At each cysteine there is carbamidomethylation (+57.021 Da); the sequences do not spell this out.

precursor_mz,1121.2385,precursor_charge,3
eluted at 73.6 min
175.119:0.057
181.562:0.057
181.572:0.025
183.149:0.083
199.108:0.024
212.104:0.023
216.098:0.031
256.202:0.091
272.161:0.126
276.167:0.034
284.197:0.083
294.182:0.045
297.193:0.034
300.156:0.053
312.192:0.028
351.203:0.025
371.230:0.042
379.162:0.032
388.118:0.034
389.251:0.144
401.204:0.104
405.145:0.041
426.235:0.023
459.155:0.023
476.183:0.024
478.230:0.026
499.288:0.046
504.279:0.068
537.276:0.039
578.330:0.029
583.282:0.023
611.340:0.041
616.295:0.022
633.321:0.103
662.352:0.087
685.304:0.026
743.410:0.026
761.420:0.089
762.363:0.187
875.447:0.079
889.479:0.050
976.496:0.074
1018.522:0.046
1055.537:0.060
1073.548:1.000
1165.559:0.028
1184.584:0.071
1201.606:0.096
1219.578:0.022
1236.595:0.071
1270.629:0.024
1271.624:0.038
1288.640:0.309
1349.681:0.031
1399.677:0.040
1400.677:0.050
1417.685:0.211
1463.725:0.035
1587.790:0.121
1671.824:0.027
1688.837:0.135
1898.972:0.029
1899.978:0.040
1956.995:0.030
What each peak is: 175.119: y1, 199.108: internal PT, 212.104: internal GGP, 216.098: internal SQ, 256.202: a2, 272.161: internal TK[Acetyl], 276.167: y2, 284.197: b2, 294.182: internal PIT-H2O, 300.156: internal K[Acetyl]E, 312.192: internal PIT, 371.230: b3, 379.162: internal SQY, 389.251: y3, 401.204: internal TK[Acetyl]E, 405.145: internal QEM[Oxidation], 476.183: internal QEM[Oxidation]A, 478.230: internal SQYV, 499.288: b4, 504.279: y4, 537.276: y9^2, 583.282: b9^2, 611.340: internal PITK[Acetyl]E, 616.295: y5-NH3, 633.321: y5, 662.352: b5, 685.304: internal PTIEED, 743.410: b6-H2O, 761.420: b6, 762.363: y6, 875.447: y7, 889.479: b7, 976.496: y8, 1018.522: b8, 1055.537: y9-H2O, 1073.548: y9, 1165.559: b9, 1184.584: y10-NH3, 1201.606: y10, 1219.578: b10-NH3, 1236.595: b10, 1270.629: y11-H2O, 1271.624: y11-NH3, 1288.640: y11, 1349.681: b11, 1399.677: y12-H2O, 1400.677: y12-H2O iso1, 1417.685: y12, 1463.725: b13, 1587.790: y13, 1671.824: y14-NH3, 1688.837: y14, 1898.972: y16, 1899.978: y16 iso1
ID: K[Acetyl]LSQYVQEM[Oxidation]ALGGPITK[Acetyl]ESQPTIEEDLTR
How sure: 0.85
Modified residues: acetylation on K1, oxidation on M9 and acetylation on K17
Mass error: +5.3 ppm
Cleavages seen: 25 of 28
Observed mass: 3360.694 Da

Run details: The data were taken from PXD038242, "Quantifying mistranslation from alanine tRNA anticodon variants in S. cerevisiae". The sample was obtained from Saccharomyces cerevisiae. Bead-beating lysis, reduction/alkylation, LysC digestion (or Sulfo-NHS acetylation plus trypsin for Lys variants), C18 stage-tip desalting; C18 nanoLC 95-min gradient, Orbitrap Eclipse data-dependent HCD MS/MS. Sample conditions: material: cells; medium: medium lacking leucine and uracil. The sample was digested using trypsin. Measured on Orbitrap Eclipse (HCD).